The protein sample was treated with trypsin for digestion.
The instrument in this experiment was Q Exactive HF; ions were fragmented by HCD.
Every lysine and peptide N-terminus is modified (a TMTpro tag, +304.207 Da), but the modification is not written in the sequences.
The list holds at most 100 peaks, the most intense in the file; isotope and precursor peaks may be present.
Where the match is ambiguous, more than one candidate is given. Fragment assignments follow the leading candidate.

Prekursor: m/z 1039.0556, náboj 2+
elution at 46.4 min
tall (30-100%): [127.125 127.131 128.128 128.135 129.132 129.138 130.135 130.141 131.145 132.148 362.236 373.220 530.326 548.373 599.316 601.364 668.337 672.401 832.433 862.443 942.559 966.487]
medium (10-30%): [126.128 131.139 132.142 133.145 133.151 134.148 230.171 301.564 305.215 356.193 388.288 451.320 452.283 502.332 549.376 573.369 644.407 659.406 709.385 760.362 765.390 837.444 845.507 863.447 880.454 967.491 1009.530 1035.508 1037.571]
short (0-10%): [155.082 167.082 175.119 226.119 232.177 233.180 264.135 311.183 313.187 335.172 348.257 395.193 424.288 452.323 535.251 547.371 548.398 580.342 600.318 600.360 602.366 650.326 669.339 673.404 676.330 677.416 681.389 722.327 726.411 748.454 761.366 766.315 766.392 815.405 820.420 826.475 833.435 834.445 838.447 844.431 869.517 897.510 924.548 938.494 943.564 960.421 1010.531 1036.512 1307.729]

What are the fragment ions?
{"451.32": "y1 +K", "548.37": "y2 +P", "677.42": "y3 +E", "748.45": "y4 +A", "845.51": "y5 +P", "942.56": "y6 +P", "362.24": "b1 +G", "530.33": "b3 +PA", "601.36": "b4 +A", "672.40": "b5 +A", "826.48": "b7 +PG", "897.51": "b8 +A", "659.41": "y3-H2O", "924.55": "y6-H2O", "1307.73": "y11-H3PO4", "765.39": "y13-H2O++", "502.33": "a3", "573.37": "a4", "644.41": "a5", "869.52": "a8", "226.12": "internal APG", "395.19": "internal PPAE", "305.22": "intact tag", "126.13": "tag reporter", "127.13": "tag reporter", "127.13": "tag reporter", "128.13": "tag reporter", "128.14": "tag reporter", "129.13": "tag reporter", "129.14": "tag reporter", "130.14": "tag reporter", "130.14": "tag reporter", "131.14": "tag reporter", "131.15": "tag reporter", "132.14": "tag reporter", "132.15": "tag reporter", "133.15": "tag reporter", "133.15": "tag reporter", "134.15": "tag reporter", "452.32": "y1 13C", "549.38": "y2 13C", "602.37": "b4 13C", "673.40": "b5 13C", "943.56": "y6 13C"}

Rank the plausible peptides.
GPAAAPGAAS[+79.9663]PPAEPK (prob. 99%)

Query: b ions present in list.
b1, b3, b4, b5, b7 and b8.

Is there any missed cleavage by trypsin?
No, none.

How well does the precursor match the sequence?
Taking 1039.0524 as the calculated m/z, the error equals +3.1 ppm.